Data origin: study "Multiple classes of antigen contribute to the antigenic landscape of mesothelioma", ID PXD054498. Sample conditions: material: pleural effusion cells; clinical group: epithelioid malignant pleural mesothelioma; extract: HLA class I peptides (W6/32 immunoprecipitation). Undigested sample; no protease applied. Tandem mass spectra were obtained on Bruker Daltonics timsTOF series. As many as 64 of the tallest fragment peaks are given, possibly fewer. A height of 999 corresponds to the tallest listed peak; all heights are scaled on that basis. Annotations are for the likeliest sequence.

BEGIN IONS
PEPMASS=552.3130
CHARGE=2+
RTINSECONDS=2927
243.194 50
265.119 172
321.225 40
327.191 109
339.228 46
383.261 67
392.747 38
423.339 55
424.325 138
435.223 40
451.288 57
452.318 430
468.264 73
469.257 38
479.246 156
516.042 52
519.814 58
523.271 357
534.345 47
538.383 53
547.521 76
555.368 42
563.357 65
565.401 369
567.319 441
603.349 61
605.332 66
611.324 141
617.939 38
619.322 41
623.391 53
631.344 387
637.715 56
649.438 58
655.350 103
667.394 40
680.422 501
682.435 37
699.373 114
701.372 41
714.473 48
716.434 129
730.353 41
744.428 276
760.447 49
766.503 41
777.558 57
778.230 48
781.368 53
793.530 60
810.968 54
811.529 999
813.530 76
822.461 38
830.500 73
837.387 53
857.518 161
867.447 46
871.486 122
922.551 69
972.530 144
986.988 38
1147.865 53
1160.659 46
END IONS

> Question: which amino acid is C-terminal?
The residue is leucine or isoleucine (L/I).

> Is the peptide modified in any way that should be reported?
No, there is none to report.

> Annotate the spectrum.
265.119 = a2+ | 452.318 = internal PKLI | 565.401 = internal PKLII | 603.349 = a5+ | 631.344 = b5+ | 714.473 = y6+ | 716.434 = a6+ | 744.428 = b6+ | 811.529 = y7+ | 857.518 = b7+ | 922.551 = y8-H2O+ | 972.530 = b8+

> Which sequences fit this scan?
YEPKLIIDL
Certainty: 0.99

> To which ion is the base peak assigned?
At m/z 811.529 the ion is y7+, which denotes the last 7 residues (PKLIIDL), charge 1+.

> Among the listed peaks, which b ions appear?
b5, b6, b7 and b8.